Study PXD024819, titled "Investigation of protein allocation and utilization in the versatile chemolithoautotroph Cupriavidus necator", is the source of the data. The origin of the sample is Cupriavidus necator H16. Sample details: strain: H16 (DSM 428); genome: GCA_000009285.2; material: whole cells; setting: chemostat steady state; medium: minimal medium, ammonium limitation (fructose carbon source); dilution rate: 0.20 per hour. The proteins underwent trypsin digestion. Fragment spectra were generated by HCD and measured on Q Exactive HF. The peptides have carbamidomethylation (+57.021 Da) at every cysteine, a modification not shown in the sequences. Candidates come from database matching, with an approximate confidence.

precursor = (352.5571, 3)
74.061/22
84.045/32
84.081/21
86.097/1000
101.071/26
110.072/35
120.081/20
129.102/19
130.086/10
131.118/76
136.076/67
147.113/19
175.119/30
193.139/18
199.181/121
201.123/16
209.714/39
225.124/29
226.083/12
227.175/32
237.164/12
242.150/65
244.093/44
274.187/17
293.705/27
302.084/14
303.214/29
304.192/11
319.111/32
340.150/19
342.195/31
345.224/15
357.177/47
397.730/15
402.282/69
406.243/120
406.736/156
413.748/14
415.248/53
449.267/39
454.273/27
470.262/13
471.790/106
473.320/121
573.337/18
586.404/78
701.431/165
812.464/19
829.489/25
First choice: ILQDLAVRK (99%)
Modified residues: none | Molecular formula: C47H86N14O13 | Calculated monoisotopic mass: 1054.6499 Da | Intensity explained: 81% | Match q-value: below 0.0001 | Stretches of unproven order: none
Labelled peaks:
74.061/22 [y1²⁺]
84.045/32 [imm Q-NH3]
84.081/21 [imm K-NH3]
86.097/1000 [imm L/I]
101.071/26 [imm Q]
110.072/35 [none]
120.081/20 [none]
129.102/19 [y1-H2O]
130.086/10 [y1-NH3]
131.118/76 [none]
136.076/67 [none]
147.113/19 [y1]
175.119/30 [none]
193.139/18 [none]
199.181/121 [a2]
201.123/16 [none]
209.714/39 [none]
225.124/29 [none]
226.083/12 [none]
227.175/32 [b2]
237.164/12 [y4²⁺]
242.150/65 [int(LQ)]
244.093/44 [int(QD)]
274.187/17 [none]
293.705/27 [y5²⁺]
302.084/14 [none]
303.214/29 [y2]
304.192/11 [none]
319.111/32 [none]
340.150/19 [none]
342.195/31 [none]
345.224/15 [none]
357.177/47 [int(LQD)]
397.730/15 [none]
402.282/69 [y3]
406.243/120 [y7-H2O²⁺]
406.736/156 [y7-NH3²⁺]
413.748/14 [none]
415.248/53 [y7²⁺]
449.267/39 [none]
454.273/27 [none]
470.262/13 [b4]
471.790/106 [y8²⁺]
473.320/121 [y4]
573.337/18 [none]
586.404/78 [y5]
701.431/165 [y6]
812.464/19 [y7-NH3]
829.489/25 [y7]